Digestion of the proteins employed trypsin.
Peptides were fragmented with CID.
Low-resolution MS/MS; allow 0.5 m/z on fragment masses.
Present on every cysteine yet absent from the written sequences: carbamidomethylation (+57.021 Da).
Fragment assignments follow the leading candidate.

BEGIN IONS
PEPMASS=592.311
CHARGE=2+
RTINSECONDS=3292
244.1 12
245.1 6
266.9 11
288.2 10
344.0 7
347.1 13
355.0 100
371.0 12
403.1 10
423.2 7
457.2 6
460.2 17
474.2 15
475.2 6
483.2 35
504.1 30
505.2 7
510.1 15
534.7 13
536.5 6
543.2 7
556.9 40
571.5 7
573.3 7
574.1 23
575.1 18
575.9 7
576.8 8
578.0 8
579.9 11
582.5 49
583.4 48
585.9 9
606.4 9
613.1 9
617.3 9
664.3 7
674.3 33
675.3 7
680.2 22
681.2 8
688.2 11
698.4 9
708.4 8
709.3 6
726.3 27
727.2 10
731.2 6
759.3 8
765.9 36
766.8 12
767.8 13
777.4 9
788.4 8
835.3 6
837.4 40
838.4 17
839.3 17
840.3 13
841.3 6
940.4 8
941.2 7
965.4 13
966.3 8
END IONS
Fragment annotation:
y2	288.2
y3	403.1
y4	504.1
y5	617.3
y6	674.3
y7	837.4
y8	965.4
y8^2	483.2
y9^2	556.9
b3	347.1
b4	510.1
b6	680.2
y4 isotope	505.2
y6 isotope	675.3
b6 isotope	681.2
y7 isotope	838.4
y8 isotope	966.3
Best match: AFQYGITDLR
Reliability: 0.99
Modifications: none
Formula: C54H82N14O16
Calculated mass: 1182.6033 Da
Bond coverage: 8 of 9
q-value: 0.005
Order not fixed by the main ion series: L9-R10